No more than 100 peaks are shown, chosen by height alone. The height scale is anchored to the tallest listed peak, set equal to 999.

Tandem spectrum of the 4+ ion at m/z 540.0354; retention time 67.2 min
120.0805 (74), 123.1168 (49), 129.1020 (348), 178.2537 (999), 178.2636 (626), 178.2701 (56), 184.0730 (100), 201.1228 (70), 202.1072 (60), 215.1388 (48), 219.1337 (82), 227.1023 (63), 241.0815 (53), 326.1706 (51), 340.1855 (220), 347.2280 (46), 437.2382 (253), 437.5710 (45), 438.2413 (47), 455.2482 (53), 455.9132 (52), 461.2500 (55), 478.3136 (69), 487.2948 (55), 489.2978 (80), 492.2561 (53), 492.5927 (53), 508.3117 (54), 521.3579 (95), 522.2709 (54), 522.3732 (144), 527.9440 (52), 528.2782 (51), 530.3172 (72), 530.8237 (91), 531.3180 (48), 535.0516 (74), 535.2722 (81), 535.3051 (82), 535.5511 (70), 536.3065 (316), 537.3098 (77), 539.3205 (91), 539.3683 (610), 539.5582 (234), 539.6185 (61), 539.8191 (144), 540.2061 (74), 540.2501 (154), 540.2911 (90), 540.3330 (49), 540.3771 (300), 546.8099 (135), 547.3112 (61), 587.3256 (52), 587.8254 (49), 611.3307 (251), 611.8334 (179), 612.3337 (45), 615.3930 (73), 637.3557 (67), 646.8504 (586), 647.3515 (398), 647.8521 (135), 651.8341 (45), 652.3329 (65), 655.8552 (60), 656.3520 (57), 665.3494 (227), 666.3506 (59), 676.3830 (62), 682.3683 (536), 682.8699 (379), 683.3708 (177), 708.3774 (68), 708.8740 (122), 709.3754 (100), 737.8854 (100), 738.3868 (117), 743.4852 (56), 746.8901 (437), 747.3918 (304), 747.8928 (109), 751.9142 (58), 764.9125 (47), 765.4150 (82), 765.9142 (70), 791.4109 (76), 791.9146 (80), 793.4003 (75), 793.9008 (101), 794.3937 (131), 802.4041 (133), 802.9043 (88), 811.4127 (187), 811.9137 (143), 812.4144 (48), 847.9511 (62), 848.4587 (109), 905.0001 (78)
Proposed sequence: PELPVEEAAEDYAKKLRQA 0.99
Modifications: none
Chemical formula: C95H153N25O32
Monoisotopic mass: 2156.1113 Da
Mass error: +0.5 ppm
Protein match: 6-phosphogluconolactonase (PGLS, O95336)
Organism: Homo sapiens
Explained peaks:
227.1023: b2
326.1706: internal PVE
340.1855: b3
437.2382: b4
438.2413: b4 13C
455.2482: y12^3
487.2948: y4
489.2978: y8^2
508.3117: a5
536.3065: b5
537.3098: b5 13C
546.8099: y9^2
547.3112: y9^2 13C
611.3307: y10^2
611.8334: y10^2 13C
612.3337: y10^2 13C2
615.3930: y5
637.3557: a6
646.8504: y11^2
647.3515: y11^2 13C
647.8521: y11^2 13C2
665.3494: b6
666.3506: b6 13C
682.3683: y12^2
682.8699: y12^2 13C
683.3708: y12^2 13C2
737.8854: y13-H2O^2
738.3868: y13-H2O^2 13C
743.4852: y6
746.8901: y13^2
747.3918: y13^2 13C
747.8928: y13^2 13C2
794.3937: b7
802.4041: y14-H2O^2
802.9043: y14-H2O^2 13C
811.4127: y14^2
811.9137: y14^2 13C
812.4144: y14^2 13C2

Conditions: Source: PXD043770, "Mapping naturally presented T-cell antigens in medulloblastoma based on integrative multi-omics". The sample was taken from Homo sapiens. The sample: material: brain tumor tissue; clinical group: medulloblastoma; extract: HLA class II immunoprecipitation (Tü39 and L243). Proteolytic digestion was not part of the sample preparation. Spectra were acquired by HCD fragmentation; the instrument was Orbitrap Fusion Lumos.